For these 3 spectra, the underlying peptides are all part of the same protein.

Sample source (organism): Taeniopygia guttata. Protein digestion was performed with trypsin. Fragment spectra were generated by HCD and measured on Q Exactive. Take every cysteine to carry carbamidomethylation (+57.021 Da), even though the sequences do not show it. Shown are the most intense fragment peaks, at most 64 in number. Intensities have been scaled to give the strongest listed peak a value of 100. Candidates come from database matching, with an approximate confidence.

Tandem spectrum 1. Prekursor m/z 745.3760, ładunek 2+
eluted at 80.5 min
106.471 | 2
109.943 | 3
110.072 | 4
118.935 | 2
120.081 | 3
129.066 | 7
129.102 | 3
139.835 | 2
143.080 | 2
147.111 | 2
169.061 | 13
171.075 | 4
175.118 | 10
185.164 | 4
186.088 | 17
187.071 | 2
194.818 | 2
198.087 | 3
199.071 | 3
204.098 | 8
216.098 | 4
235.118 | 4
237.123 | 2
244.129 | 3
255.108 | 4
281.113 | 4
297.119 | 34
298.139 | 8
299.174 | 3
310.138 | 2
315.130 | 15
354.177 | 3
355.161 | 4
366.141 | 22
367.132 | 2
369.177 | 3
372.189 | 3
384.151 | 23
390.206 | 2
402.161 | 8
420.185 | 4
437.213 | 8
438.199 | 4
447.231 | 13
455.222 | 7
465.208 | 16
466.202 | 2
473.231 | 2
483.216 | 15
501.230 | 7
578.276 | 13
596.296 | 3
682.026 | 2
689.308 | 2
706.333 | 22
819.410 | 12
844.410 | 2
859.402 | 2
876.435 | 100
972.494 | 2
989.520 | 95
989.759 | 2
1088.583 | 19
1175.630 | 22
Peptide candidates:
1. EGQSVIGLQMGTNR 99%
Labelled peaks:
169.06 b2-H2O
175.12 y1
186.09 int(GQ)
187.07 b2
198.09 int(QS-H2O)
216.10 int(QS)
297.12 b3-H2O
315.13 b3
372.19 int(GQSV)
384.15 b4-H2O
390.21 y3
402.16 b4
447.23 y4
473.23 a5
483.22 b5-H2O
501.23 b5
578.28 y5
596.30 b6-H2O
689.31 y6-NH3
706.33 y6
819.41 y7
859.40 y8-NH3
876.44 y8
972.49 y9-NH3
989.52 y9
1088.58 y10
1175.63 y11

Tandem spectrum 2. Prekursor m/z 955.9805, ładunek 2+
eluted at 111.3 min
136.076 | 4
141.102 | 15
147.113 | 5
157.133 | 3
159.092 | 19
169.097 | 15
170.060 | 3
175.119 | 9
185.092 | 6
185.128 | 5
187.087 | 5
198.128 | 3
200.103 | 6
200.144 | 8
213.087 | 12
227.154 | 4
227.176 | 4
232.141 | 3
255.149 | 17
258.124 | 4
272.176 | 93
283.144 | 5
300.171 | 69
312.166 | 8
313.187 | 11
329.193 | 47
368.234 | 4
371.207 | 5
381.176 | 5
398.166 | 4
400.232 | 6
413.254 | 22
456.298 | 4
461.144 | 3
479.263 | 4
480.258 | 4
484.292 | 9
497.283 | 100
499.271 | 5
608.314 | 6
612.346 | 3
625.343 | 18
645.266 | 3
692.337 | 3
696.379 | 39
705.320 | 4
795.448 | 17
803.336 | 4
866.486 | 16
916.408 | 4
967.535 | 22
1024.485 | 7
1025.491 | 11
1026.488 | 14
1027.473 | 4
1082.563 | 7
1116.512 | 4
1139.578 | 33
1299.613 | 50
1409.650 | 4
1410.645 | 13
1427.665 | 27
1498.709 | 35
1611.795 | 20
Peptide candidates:
1. WILAQCGDTAVAQPAPGR 99%
Labelled peaks:
141.10 int(PA-CO)
157.13 int(LA-CO)
159.09 immonium W
169.10 int(PA)
175.12 y1
185.13 int(LA)
200.10 int(AQ)
227.18 int(IL)
232.14 y2
272.18 a2
300.17 b2
312.17 y3-NH3
313.19 int(LAQ)
329.19 y3
400.23 y4
413.25 b3
456.30 a4
461.14 int(QCGD)
480.26 y5-NH3
484.29 b4
497.28 y5
608.31 y6-NH3
612.35 b5
625.34 y6
696.38 y7
795.45 y8
866.49 y9
967.54 y10
1027.47 b9-H2O
1082.56 y11
1116.51 b10
1139.58 y12
1299.61 y13
1409.65 y14-H2O
1410.65 y14-NH3
1427.67 y14
1498.71 y15
1611.80 y16

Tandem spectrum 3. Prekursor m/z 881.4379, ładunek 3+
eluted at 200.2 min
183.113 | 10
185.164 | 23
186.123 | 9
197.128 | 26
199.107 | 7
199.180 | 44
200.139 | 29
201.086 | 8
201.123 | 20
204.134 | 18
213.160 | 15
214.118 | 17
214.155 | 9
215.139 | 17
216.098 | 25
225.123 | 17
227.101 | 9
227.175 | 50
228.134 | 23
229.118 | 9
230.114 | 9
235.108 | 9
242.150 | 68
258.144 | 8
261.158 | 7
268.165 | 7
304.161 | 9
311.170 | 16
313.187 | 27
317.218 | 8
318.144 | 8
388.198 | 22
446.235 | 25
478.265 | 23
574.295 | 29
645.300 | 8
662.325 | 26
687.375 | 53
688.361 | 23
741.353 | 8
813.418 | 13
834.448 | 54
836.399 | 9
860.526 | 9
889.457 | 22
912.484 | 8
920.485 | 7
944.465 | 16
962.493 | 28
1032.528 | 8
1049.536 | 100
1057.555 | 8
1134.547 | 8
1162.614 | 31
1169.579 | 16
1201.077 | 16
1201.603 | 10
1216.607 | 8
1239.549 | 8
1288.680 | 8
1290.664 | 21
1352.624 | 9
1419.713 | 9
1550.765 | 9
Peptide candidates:
1. IQASAM[Oxidation]AFKQMEQISQFLQAAER 95%
Labelled peaks:
183.11 int(IS-H2O)
201.09 int(AE)
201.12 int(IS)
214.16 a2
216.10 int(SQ)
225.12 b2-NH3
230.11 int(ASA)
242.15 b2
261.16 int(FL)
304.16 y2
313.19 b3
388.20 int(KQM)
446.24 y4
574.30 y5
687.38 y6
834.45 y7
836.40 b8
962.49 y8
1032.53 y9-NH3
1049.54 y9
1134.55 b20++
1162.61 y10
1201.08 y21++
1290.66 y11
1352.62 b12
1419.71 y12
1550.77 y13

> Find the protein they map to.
Transgelin (LOC100229272, A0A674H2J6).

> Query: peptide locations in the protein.
WILAQCGDTAVAQPAPGR (119-136), IQASAMAFKQMEQISQFLQAAER (167-189), EGQSVIGLQMGTNR (256-269).

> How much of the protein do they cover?
A total of 55 of 286 residues (19%).